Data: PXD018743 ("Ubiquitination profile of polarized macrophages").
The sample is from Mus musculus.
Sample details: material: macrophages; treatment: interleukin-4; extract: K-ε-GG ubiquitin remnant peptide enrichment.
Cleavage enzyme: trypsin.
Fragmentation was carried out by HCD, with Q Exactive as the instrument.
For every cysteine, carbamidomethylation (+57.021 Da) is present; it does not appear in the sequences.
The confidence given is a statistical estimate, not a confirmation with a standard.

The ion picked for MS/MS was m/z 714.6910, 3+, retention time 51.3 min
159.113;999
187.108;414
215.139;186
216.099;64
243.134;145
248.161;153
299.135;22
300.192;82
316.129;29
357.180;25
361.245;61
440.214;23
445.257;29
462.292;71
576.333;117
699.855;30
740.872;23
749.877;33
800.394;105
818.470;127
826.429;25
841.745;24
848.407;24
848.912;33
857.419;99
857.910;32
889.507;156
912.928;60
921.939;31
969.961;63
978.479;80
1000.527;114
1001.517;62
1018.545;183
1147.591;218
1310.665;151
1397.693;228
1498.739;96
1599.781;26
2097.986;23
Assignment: SVLENTTSYEEAK[GG]NTLTK (confidence 99%)
Mods: a diglycine remnant of ubiquitin on K13
Elemental formula: C90H148N24O36
Theoretical neutral mass: 2141.0488 Da
Error: +1.1 ppm
Share of listed intensity explained: 95%
Backbone bonds with an ion: 15 of 17
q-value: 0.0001
Protein match: Acid ceramidase (Asah1, Q9WV54)
Species: Mus musculus
Observed mass: 2141.051 Da
Residues the ladder does not order: S1-V2, T17-K18
Marked peaks: 159.113 a2 | 187.108 b2 | 1397.693 y11 | 1147.591 y9 | 215.139 internal-TL | 1018.545 y8 | 889.507 y7 | 248.161 y2 | 1310.665 y10 | 243.134 internal-LE | 818.470 y6 | 576.333 y5 | 1000.527 y8-18 | 800.394 y13^2+ | 857.419 y14^2+ | 1498.739 y12 | 300.192 b3 | 978.479 y16^2+ | 462.292 y4 | 216.099 internal-NT | 969.961 y16-17^2+ | 1001.517 y8-17 | 361.245 y3 | 912.928 y15-18^2+ | 848.912 y14-17^2+ | 749.877 y12^2+ | 921.939 y15^2+ | 445.257 y7^2+ | 1599.781 y13 | 357.180 internal-LEN | 848.407 y14-18^2+ | 740.872 y12-18^2+